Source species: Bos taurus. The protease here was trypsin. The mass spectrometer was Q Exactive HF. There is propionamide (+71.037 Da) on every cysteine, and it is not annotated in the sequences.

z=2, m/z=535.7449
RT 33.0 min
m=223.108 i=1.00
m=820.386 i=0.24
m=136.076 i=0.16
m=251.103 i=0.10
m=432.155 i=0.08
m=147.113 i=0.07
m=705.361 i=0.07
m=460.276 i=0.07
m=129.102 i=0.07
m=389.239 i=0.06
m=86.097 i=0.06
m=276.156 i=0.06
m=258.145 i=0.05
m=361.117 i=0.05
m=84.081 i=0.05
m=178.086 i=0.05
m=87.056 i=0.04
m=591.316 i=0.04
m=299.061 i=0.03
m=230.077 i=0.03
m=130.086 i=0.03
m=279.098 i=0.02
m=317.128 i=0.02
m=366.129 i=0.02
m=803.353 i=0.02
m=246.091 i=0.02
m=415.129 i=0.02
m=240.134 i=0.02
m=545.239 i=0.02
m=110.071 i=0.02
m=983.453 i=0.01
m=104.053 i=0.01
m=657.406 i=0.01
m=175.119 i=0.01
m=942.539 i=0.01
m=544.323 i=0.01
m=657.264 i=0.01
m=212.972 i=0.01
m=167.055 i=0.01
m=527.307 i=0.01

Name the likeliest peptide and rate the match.
SYDNMALEK [99%]

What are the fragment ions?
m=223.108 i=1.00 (a2)
m=820.386 i=0.24 (y7)
m=136.076 i=0.16 (immonium Y)
m=251.103 i=0.10 (b2)
m=432.155 i=0.08 (internal DNMA)
m=147.113 i=0.07 (y1)
m=705.361 i=0.07 (y6)
m=460.276 i=0.07 (y4)
m=129.102 i=0.07 (y1-H2O)
m=389.239 i=0.06 (y3)
m=86.097 i=0.06 (immonium L/I)
m=276.156 i=0.06 (y2)
m=258.145 i=0.05 (y2-H2O)
m=361.117 i=0.05 (internal DNM)
m=84.081 i=0.05 (immonium K-NH3)
m=178.086 i=0.05 (unassigned)
m=87.056 i=0.04 (immonium N)
m=591.316 i=0.04 (y5)
m=299.061 i=0.03 (unassigned)
m=230.077 i=0.03 (internal DN)
m=130.086 i=0.03 (y1-NH3)
m=279.098 i=0.02 (internal YD)
m=317.128 i=0.02 (internal NMA)
m=366.129 i=0.02 (b3)
m=803.353 i=0.02 (y7-NH3)
m=246.091 i=0.02 (internal NM)
m=415.129 i=0.02 (unassigned)
m=240.134 i=0.02 (unassigned)
m=545.239 i=0.02 (unassigned)
m=110.071 i=0.02 (unassigned)
m=983.453 i=0.01 (y8)
m=104.053 i=0.01 (immonium M)
m=657.406 i=0.01 (unassigned)
m=175.119 i=0.01 (unassigned)
m=942.539 i=0.01 (unassigned)
m=544.323 i=0.01 (unassigned)
m=657.264 i=0.01 (unassigned)
m=212.972 i=0.01 (unassigned)
m=167.055 i=0.01 (unassigned)
m=527.307 i=0.01 (unassigned)